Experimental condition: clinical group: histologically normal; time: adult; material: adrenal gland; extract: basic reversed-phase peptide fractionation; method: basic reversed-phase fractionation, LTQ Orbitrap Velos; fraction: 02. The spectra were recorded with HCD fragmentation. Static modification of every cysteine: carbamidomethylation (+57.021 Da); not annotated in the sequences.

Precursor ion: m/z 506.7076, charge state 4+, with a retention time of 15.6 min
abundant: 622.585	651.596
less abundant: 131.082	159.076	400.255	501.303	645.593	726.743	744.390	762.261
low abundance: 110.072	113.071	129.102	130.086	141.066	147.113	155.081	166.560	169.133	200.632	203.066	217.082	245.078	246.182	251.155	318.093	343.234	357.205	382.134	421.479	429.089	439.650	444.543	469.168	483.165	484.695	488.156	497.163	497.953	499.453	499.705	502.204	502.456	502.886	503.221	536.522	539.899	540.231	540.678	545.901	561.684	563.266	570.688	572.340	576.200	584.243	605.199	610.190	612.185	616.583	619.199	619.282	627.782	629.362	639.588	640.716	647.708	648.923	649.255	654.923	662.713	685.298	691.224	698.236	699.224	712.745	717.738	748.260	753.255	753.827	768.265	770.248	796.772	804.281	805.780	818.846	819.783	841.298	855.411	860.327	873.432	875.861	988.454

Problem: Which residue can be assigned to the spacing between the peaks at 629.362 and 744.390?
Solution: Subtraction gives 115.028, which matches the residue mass of asparagine (N) with deamidation (115.027).

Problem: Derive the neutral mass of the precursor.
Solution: The value is 2022.801 Da, the product of (m/z − 1.00728) and 4.

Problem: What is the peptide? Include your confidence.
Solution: ASDDEHDEHDEN[Deamidated]GATGPVK [0.99]

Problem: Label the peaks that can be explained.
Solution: y1 147.113, y2 246.182, y3 343.234, y4 400.255, y4(2+) 200.632, y5 501.303, y5(2+) 251.155, y6 572.340, y7 629.362, y8 744.390, y9 873.432, y10 988.454, y11(2+) 563.266, y12(2+) 627.782, y13(2+) 685.298, y14(2+) 753.827, y14(3+) 502.886, y15(3+) 545.901, y16(2+) 875.861, y16(3+) 584.243, y17(3+) 622.585, y18(3+) 651.596, b2 159.076, b10(2+) 576.200, b11(2+) 640.716, b12(2+) 698.236, b13(2+) 726.743, b14(2+) 762.261, b16(2+) 841.298, y1-H2O 129.102, y1-NH3 130.086, b2-H2O 141.066, b13-H2O(2+) 717.738, b14-H2O(2+) 753.255, a2 131.082, precursor-H2O(4+) 502.204, precursor-NH3(4+) 502.456, internal-GP 155.081, internal-SD 203.066, internal-DE-CO 217.082, internal-DE 245.078, internal-SDD 318.093, internal-DEH 382.134, internal-DDEH 497.163, Imm-H 110.072, y14(3+) 13C 503.221

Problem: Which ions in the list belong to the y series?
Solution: y1, y2, y3, y4, y5, y6, y7, y8, y9, y10, y11, y12, y13, y14, y15, y16, y17 and y18.

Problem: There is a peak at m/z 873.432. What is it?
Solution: The peak at m/z 873.432 comes from y9, that is, the last 9 residues (ENGATGPVK), charge 1+.